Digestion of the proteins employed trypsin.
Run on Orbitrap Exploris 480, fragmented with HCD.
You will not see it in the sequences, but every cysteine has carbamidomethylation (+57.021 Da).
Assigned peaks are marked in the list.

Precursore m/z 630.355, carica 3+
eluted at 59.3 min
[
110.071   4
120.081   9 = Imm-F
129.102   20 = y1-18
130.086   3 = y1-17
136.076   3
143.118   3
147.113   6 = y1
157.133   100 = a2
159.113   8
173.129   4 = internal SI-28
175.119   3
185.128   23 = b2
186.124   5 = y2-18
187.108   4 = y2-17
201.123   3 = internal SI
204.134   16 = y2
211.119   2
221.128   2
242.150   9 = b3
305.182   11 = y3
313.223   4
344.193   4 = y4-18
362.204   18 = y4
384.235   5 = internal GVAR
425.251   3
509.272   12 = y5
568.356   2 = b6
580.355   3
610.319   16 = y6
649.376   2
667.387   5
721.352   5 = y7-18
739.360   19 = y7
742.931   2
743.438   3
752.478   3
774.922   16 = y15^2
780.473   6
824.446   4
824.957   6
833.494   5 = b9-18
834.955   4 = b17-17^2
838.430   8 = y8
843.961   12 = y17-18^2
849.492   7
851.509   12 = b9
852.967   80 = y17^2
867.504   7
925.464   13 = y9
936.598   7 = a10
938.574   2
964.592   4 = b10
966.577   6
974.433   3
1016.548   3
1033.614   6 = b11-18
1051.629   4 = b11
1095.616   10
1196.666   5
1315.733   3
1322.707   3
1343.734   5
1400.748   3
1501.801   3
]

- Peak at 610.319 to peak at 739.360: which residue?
  The residue mass of glutamate (E) is 129.043, which matches the gap of 129.041.

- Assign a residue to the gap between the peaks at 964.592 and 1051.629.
  The residue matching the gap of 87.037 is serine (S), residue mass 87.032.

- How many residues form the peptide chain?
  19 residues long.

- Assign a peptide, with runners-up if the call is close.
  AIGVARPVSISVETFGTGK
Conf.: 0.99

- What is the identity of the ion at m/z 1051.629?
  At m/z 1051.629: b11, corresponding to the first 11 residues (AIGVARPVSIS), charge 1+.

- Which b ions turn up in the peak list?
  b2, b3, b6, b9, b10 and b11.

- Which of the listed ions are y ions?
  y1, y2, y3, y4, y5, y6, y7, y8, y9, y15 and y17.

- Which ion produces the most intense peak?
  That peak, m/z 157.133, is a2: the first 2 residues (AI), charge 1+, minus CO.